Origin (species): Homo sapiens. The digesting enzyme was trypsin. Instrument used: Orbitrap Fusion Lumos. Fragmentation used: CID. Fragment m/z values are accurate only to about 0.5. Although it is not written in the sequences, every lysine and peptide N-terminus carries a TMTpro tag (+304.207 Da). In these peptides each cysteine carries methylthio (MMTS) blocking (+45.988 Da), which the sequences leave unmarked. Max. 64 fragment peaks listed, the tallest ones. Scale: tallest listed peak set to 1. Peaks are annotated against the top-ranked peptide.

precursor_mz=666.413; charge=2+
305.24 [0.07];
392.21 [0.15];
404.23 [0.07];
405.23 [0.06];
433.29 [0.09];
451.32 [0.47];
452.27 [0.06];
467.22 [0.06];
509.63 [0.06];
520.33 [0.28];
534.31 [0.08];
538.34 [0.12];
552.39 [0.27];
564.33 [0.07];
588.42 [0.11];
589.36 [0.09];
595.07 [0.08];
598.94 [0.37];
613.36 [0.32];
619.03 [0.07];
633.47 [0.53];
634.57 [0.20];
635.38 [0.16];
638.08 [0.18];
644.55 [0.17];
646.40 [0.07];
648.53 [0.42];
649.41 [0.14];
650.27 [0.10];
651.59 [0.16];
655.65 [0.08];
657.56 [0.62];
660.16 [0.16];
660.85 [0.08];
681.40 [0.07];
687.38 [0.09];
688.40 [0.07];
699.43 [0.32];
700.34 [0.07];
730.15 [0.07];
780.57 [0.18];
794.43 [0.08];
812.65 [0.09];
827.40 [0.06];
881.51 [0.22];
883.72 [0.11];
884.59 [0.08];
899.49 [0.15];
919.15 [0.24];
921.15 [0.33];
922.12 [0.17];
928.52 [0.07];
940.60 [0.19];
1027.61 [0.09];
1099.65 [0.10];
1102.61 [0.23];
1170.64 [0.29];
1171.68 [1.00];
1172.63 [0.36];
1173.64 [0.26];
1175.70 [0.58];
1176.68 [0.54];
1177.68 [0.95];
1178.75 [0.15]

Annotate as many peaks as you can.
392.21 [b1], 433.29 [y1-H2O], 451.32 [y1], 452.27 [y1+i], 520.33 [b3], 534.31 [y2-H2O], 552.39 [y2], 633.47 [b4], 634.57 [b4+i], 657.56 [p-H2O^2], 681.40 [y3-H2O], 699.43 [y3], 700.34 [y3+i], 780.57 [b5], 794.43 [y4-H2O], 812.65 [y4], 881.51 [b6], 883.72 [y5], 884.59 [y5+i], 940.60 [y6]

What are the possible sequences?
SGAIFTK
Probability correct: 0.99

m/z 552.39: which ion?
Ion: y2. m/z: 552.39. Corresponds to the last 2 residues (TK), charge 1+.

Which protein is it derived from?
DNA mismatch repair protein Msh6 (MSH6, P52701), residues 722 to 728.